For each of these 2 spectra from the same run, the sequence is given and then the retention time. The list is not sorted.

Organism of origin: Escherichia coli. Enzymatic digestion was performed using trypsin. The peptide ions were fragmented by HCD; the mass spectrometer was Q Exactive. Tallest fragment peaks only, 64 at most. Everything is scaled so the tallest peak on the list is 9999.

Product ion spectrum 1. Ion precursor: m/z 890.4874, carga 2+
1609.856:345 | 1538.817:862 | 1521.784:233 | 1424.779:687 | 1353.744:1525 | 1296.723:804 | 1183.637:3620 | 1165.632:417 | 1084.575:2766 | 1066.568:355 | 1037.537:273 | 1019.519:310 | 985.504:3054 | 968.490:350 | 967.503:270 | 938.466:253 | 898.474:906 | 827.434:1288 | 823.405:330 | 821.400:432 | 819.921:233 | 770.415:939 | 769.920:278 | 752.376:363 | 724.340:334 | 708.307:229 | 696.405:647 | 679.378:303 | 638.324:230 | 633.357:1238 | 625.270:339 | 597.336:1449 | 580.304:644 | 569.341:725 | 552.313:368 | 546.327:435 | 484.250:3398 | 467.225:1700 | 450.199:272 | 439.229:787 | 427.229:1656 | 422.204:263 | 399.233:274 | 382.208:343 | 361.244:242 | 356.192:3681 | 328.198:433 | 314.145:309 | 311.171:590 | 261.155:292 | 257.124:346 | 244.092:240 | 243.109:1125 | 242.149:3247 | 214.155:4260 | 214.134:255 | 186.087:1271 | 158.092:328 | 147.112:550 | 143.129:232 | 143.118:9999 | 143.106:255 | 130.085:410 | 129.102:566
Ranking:
1. (+57.02)-LANAGIVVSAGHSNATLK: probable
Matched peaks: 129.102 [y(1)-H2O], 130.085 [y(1)-NH3], 143.118 [a(1)], 147.112 [y(1)], 158.092 [internal AN-CO], 186.087 [internal AN], 214.155 [a(2)], 242.149 [b(2)], 243.109 [internal NAG], 257.124 [internal ANA], 314.145 [internal ANAG], 328.198 [a(3)], 356.192 [b(3)], 361.244 [y(3)], 399.233 [a(4)], 427.229 [b(4)], 467.225 [b(5)-NH3], 484.250 [b(5)], 546.327 [y(5)], 569.341 [a(6)], 580.304 [b(6)-NH3], 597.336 [b(6)], 633.357 [y(6)], 679.378 [b(7)-NH3], 696.405 [b(7)], 752.376 [b(16)-NH3++], 769.920 [y(16)++], 770.415 [y(7)], 827.434 [y(8)], 898.474 [y(9)], 967.503 [y(10)-H2O], 968.490 [y(10)-NH3], 985.504 [y(10)], 1066.568 [y(11)-H2O], 1084.575 [y(11)], 1165.632 [y(12)-H2O], 1183.637 [y(12)], 1296.723 [y(13)], 1353.744 [y(14)], 1424.779 [y(15)], 1521.784 [y(16)-NH3], 1538.817 [y(16)], 1609.856 [y(17)]
tR = 35.5 min

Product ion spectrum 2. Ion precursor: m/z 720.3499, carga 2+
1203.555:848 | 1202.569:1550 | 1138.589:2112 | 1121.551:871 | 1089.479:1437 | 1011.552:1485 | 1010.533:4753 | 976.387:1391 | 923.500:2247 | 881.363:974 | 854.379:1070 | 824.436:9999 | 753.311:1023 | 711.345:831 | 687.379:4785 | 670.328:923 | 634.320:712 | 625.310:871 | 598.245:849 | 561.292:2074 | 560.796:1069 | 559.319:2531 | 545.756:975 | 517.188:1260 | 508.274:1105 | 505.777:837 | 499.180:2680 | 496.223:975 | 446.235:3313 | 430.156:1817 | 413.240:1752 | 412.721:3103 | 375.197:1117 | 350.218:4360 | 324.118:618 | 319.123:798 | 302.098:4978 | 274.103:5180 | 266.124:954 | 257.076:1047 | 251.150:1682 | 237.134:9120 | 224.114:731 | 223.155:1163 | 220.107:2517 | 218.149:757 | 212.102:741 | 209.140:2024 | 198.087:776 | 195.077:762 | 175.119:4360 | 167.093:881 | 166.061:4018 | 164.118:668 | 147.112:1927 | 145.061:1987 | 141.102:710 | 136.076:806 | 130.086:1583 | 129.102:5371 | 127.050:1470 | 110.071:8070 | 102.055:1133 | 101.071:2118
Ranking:
1. (+57.02)-DEQSVHQIAAER: probable
2. D(+57.02)EQSVHQIAAER: unlikely
The peaks do not settle the modification site.
Matched peaks (first sequence): 101.071 [imm(Q)], 102.055 [imm(E)], 110.071 [imm(H)], 145.061 [a(1)], 175.119 [y(1)], 209.140 [internal VH-CO], 237.134 [internal VH], 266.124 [internal HQ], 274.103 [a(2)], 302.098 [b(2)], 375.197 [y(3)], 412.721 [y(7)++], 430.156 [b(3)], 446.235 [y(4)], 499.180 [b(4)-H2O], 505.777 [y(9)++], 517.188 [b(4)], 559.319 [y(5)], 560.796 [y(10)-H2O++], 561.292 [y(10)-NH3++], 598.245 [b(5)-H2O], 625.310 [y(11)-H2O++], 634.320 [y(11)++], 687.379 [y(6)], 711.345 [prec-H2O++], 753.311 [b(6)], 824.436 [y(7)], 881.363 [b(7)], 923.500 [y(8)], 1010.533 [y(9)], 1121.551 [y(10)-NH3], 1138.589 [y(10)]
tR = 22.6 min